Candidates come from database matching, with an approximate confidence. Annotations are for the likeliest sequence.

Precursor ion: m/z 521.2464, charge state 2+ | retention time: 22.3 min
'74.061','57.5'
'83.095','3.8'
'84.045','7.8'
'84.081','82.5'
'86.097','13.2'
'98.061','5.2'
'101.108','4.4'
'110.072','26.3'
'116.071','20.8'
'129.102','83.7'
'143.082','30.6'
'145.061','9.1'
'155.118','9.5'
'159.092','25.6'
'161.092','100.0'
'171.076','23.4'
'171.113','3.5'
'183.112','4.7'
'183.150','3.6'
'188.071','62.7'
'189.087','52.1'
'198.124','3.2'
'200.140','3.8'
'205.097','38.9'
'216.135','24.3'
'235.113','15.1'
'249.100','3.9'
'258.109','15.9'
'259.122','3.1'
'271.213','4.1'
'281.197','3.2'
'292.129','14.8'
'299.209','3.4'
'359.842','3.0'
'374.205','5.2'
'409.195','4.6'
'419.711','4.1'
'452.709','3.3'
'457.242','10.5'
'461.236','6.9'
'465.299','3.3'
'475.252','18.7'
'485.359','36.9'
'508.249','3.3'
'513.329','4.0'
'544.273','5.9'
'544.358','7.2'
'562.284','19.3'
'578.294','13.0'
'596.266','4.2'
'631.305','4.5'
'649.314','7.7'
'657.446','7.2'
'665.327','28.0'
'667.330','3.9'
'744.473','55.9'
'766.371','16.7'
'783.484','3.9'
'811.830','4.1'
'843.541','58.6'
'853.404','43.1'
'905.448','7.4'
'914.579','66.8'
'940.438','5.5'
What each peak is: [(205.10, "y1"), (292.13, "y2"), (578.29, "y5"), (665.33, "y6"), (766.37, "y7"), (853.40, "y8"), (940.44, "y9"), (189.09, "b2"), (171.08, "b2-H2O"), (258.11, "b3-H2O"), (74.06, "a1"), (161.09, "a2"), (374.21, "int(SKAS)"), (84.08, "immonium K-NH3"), (101.11, "immonium K"), (159.09, "immonium W")]
Ranked matches:
1) TSSTSKASSW 0.98
Chemical formula: C43H68N12O18; Calculated monoisotopic mass: 1040.4775 Da; Mass error: +0.8 ppm; Explained intensity: 43%; Bond coverage: 7 of 9; Protein: Mucin-16 (MUC16, Q8WXI7); Position in protein: 510-519; Species: Homo sapiens; Neutral mass: 1040.478 Da; Order not fixed by the main ion series: K6-S8
Probably co-isolated: KAVSLQRKL, charge 2, m/z 521.84; its peaks: b2 200.14, b3 299.21, y4 544.36, y6 744.47, b7 783.48, y7 843.54, y8 914.58

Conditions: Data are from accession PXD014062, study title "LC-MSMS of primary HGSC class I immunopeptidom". The sample was sourced from Homo sapiens. Sample details: material: ovarian tumor tissue; clinical group: high-grade serous ovarian carcinoma; extract: MHC class I immunoprecipitated peptides (W6/32). Sample preparation did not include digestion with a protease. Spectra were acquired on Q Exactive HF.